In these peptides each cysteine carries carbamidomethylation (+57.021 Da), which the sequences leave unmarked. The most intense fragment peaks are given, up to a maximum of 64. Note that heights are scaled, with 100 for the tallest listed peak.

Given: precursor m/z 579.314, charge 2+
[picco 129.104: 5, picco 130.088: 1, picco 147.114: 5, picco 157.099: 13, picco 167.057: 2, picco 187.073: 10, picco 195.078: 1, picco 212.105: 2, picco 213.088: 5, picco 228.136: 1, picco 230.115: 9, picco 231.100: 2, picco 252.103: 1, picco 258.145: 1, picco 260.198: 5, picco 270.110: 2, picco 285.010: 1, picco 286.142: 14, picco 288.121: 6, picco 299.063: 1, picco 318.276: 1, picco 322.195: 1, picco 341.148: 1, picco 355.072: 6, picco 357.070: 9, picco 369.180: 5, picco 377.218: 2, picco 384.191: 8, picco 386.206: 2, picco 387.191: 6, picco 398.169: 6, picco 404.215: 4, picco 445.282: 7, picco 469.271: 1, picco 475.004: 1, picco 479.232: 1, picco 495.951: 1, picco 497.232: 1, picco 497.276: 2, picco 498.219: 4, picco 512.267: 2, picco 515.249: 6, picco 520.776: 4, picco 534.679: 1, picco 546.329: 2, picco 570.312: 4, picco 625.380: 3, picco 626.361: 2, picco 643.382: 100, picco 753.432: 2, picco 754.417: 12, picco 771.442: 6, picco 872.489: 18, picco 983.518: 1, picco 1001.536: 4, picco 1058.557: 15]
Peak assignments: y1 +K 147.114, y2 +I 260.198, y4 +GQ 445.282, y5 +T 546.329, y6 +P 643.382, y6++ 322.195, y7 +Q 771.442, y8 +T 872.489, y9 +E 1001.536, y10 +G 1058.557, b2 +VG 157.099, b3 +E 286.142, b4 +T 387.191, b5 +Q 515.249, y1-NH3 130.088, y6-NH3 626.361, y7-H2O 753.432, y7-NH3 754.417, y7-H2O++ 377.218, y9-H2O 983.518, y10-H2O++ 520.776, b4-H2O 369.180, b5-NH3 498.219, a2 129.104, a3 258.145, precursor-H2O++ 570.312, internal-GE 187.073, internal-TQ-H2O 212.105, internal-ET-H2O 213.088, internal-TQ 230.115, internal-ET 231.100, internal-GET-H2O 270.110, internal-GET 288.121, internal-QPTG 384.191, internal-PTGQI 497.276
Match: VGETQPTGQIK, 0.99
Chemical formula: C49H84N14O18; Calculated mass: 1156.6088 Da; Intensity explained: 86%; Protein's organism: Homo sapiens; Order taken from the database: G8-Q9

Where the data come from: The biological source of the sample is Homo sapiens. The fragments were produced by HCD.